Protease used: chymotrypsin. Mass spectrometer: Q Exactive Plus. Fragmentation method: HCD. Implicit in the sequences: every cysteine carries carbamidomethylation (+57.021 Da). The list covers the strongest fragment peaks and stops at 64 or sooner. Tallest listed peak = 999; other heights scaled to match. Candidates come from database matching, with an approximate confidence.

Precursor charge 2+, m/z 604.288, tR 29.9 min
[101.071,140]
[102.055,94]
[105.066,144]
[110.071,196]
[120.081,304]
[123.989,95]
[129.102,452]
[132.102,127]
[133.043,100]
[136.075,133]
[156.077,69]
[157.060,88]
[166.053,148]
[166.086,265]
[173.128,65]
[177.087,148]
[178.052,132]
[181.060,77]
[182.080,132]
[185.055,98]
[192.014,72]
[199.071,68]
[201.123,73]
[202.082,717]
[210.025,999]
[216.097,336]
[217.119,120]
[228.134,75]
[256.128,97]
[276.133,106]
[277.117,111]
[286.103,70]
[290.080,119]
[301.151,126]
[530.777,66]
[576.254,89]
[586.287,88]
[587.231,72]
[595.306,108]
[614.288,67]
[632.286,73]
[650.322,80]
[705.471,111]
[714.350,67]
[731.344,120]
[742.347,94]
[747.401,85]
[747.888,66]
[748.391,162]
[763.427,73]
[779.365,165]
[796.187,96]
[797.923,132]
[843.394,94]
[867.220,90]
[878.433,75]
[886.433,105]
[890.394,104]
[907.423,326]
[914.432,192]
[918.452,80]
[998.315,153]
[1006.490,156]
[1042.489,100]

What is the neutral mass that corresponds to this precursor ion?
Result 1206.561 Da; calc: (m/z − 1.00728) × 2.

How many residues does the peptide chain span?
10 residues.

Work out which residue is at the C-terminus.
F (phenylalanine).

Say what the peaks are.
101.071,Imm-Q
102.055,Imm-E
120.081,Imm-F
166.086,y1+
185.055,b2-NH3+
202.082,b2+
276.133,y2-H2O+
277.117,y2-NH3+
301.151,b3+
650.322,y5+
714.350,b6+
779.365,y6+
843.394,b7+
886.433,a8+
890.394,y7-NH3+
907.423,y7+
914.432,b8+
1006.490,y8+
1042.489,b9+

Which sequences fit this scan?
SNVQEREAQF
Confidence in the match: 99%

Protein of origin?
Protein cereblon (CRBN, Q96SW2), residues 126 to 135.

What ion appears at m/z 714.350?
The ion observed at m/z 714.350 is b6+. It represents the first 6 residues (SNVQER), charge 1+.

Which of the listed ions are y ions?
y1, y5, y6, y7 and y8.

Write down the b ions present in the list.
b2, b3, b6, b7, b8 and b9.